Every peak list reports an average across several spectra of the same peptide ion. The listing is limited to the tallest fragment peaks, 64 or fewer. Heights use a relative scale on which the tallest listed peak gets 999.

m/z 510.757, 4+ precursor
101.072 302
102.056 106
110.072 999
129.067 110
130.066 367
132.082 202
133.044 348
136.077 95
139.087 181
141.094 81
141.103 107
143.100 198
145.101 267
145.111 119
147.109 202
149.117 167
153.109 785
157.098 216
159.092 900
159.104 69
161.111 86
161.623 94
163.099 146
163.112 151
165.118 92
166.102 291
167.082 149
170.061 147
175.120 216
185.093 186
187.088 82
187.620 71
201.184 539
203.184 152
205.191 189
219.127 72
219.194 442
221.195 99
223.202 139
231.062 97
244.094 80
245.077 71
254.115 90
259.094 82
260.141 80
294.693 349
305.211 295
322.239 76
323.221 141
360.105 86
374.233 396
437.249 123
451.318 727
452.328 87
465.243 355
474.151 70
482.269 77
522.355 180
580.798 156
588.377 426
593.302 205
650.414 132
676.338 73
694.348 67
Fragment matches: 101.072: Imm-Q; 102.056: Imm-E; 110.072: Imm-H; 133.044: Imm-C(cam); 159.092: Imm-W; 294.693: y2++; 305.211: whole tag; 360.105: int DDE; 437.249: a1; 451.318: y1; 452.328: y1 iso1; 465.243: b1; 474.151: int DDEN; 580.798: y7++; 588.377: y2; 593.302: b2; 676.338: b3-H2O; 694.348: b3
Best hit: (itraq8)-C(cam)QTWDDENVHK(itraq8)
Certainty: 0.99
Chemical formula: C73[13C]14H134N24[15N]2O28S
Order not shown by the fragments: D5-V9

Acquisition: The sample was sourced from Escherichia coli. Precursors were fragmented using HCD.